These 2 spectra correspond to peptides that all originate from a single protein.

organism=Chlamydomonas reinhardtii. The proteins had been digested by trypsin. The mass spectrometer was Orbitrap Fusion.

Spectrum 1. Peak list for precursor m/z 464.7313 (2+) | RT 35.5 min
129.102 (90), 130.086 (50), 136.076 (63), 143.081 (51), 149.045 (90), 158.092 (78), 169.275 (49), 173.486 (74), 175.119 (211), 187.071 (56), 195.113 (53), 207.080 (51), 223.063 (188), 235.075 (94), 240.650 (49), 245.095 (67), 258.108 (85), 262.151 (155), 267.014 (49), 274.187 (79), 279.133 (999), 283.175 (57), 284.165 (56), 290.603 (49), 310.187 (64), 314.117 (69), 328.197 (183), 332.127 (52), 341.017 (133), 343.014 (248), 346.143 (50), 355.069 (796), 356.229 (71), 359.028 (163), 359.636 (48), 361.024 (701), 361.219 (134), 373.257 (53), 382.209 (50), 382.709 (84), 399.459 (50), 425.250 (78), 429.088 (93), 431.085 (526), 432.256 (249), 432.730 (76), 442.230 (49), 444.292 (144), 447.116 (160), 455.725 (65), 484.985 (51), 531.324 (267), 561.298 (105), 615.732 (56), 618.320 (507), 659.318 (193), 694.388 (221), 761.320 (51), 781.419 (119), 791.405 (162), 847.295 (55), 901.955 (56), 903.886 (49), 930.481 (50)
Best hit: M(ox)SYSAVVR
Match confidence: near certain, 99%
Competing matches: nothing close
Assigned peaks:
129.102 90 ?
130.086 50 ?
136.076 63 imm(Y)
143.081 51 ?
149.045 90 ?
158.092 78 y1-NH3
169.275 49 ?
173.486 74 ?
175.119 211 y1
187.071 56 ?
195.113 53 ?
207.080 51 a2
223.063 188 ?
235.075 94 b2
240.650 49 ?
245.095 67 ?
258.108 85 ?
262.151 155 ?
267.014 49 ?
274.187 79 y2
279.133 999 ?
283.175 57 ?
284.165 56 ?
290.603 49 ?
310.187 64 ?
314.117 69 ?
328.197 183 ?
332.127 52 ?
341.017 133 ?
343.014 248 ?
346.143 50 ?
355.069 796 ?
356.229 71 y3-NH3
359.028 163 ?
359.636 48 ?
361.024 701 ?
361.219 134 ?
373.257 53 y3
382.209 50 y7-H2O++
382.709 84 ?
399.459 50 ?
425.250 78 ?
429.088 93 ?
431.085 526 ?
432.256 249 ?
432.730 76 precursor-CH4SO++
442.230 49 ?
444.292 144 y4
447.116 160 ?
455.725 65 precursor-H2O++
484.985 51 ?
531.324 267 y5
561.298 105 ?
615.732 56 ?
618.320 507 ?
659.318 193 ?
694.388 221 y6
761.320 51 ?
781.419 119 y7
791.405 162 ?
847.295 55 ?
901.955 56 ?
903.886 49 ?
930.481 50 ?

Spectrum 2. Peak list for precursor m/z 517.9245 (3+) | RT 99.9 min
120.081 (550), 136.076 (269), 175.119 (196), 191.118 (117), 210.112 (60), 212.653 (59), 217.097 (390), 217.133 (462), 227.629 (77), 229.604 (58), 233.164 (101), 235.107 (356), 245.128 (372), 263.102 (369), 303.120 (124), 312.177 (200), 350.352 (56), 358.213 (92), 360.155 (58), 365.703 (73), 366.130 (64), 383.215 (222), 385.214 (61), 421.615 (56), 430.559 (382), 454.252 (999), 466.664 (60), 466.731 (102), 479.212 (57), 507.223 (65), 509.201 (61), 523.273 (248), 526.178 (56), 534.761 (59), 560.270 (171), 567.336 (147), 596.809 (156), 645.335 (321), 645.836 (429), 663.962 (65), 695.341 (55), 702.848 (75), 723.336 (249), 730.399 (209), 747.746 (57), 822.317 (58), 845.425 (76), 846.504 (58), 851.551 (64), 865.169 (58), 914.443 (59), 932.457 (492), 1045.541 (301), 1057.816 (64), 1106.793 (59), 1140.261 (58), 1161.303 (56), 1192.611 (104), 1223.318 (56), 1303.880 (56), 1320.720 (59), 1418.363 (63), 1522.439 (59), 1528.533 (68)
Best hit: FDPFLSDYIAAHR
Match confidence: near certain, 99%
Competing matches: nothing close
Assigned peaks:
120.081 550 imm(F)
136.076 269 imm(Y)
175.119 196 y1
191.118 117 ?
210.112 60 ?
212.653 59 ?
217.097 390 ?
217.133 462 PF-CO internal
227.629 77 y4++
229.604 58 ?
233.164 101 ?
235.107 356 a2
245.128 372 PF internal
263.102 369 b2
303.120 124 ?
312.177 200 y2
350.352 56 ?
358.213 92 PFL internal
360.155 58 b3
365.703 73 y6++
366.130 64 SDY internal
383.215 222 y3
385.214 61 ?
421.615 56 ?
430.559 382 y11+++
454.252 999 y4
466.664 60 ?
466.731 102 y8++
479.212 57 LSDY internal
507.223 65 b4
509.201 61 ?
523.273 248 y9++
526.178 56 ?
534.761 59 ?
560.270 171 PFLSD internal
567.336 147 y5
596.809 156 y10++
645.335 321 y11++
645.836 429 y11++ isotope
663.962 65 ?
695.341 55 ?
702.848 75 y12++
723.336 249 PFLSDY internal
730.399 209 y6
747.746 57 ?
822.317 58 ?
845.425 76 y7
846.504 58 ?
851.551 64 ?
865.169 58 ?
914.443 59 y8-H2O
932.457 492 y8
1045.541 301 y9
1057.816 64 ?
1106.793 59 ?
1140.261 58 ?
1161.303 56 ?
1192.611 104 y10
1223.318 56 ?
1303.880 56 ?
1320.720 59 ?
1418.363 63 ?
1522.439 59 ?
1528.533 68 ?

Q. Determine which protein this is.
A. Leucine aminopeptidase (CHLRE_13g585900v5, A0A2K3D0P6).

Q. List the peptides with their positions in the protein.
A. MSYSAVVR (175-182), FDPFLSDYIAAHR (434-446).

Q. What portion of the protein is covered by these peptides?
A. 21 of its 649 residues (3%).